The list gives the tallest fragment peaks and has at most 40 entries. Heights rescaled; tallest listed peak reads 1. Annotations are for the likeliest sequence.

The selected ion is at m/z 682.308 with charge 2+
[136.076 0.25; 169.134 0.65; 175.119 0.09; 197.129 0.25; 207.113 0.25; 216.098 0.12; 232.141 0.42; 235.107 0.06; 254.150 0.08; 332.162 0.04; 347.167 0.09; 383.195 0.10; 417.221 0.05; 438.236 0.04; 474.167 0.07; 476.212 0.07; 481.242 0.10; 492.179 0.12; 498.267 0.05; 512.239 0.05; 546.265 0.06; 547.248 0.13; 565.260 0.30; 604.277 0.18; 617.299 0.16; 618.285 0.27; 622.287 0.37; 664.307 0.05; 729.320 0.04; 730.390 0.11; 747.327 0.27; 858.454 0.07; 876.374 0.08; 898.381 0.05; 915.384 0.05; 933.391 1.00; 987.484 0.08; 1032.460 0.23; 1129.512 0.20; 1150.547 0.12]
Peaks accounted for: 175.12 (y1), 232.14 (y2), 347.17 (y3), 476.21 (y4), 547.25 (y5), 618.29 (y6), 747.33 (y7), 876.37 (y8), 933.39 (y9), 1032.46 (y10), 1129.51 (y11), 565.26 (y11 2+), 235.11 (b2), 332.16 (b3), 617.30 (b6), 729.32 (y7-H2O), 915.38 (y9-H2O), 207.11 (a2), 169.13 (int. PV-CO), 197.13 (int. PV), 254.15 (int. PVG), 383.20 (int. PVGE), 512.24 (int. PVGEE), 136.08 (immonium Y)
Leading candidate: AYPVGEEAAEDGR
Est. probability: 0.99
Mods: none | Matched intensity: 76% | Cleavages seen: 11 of 12 | Protein's organism: Homo sapiens | Stretches of unproven order: A1-Y2

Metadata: Sample organism: Homo sapiens. Precursor fragmentation: HCD.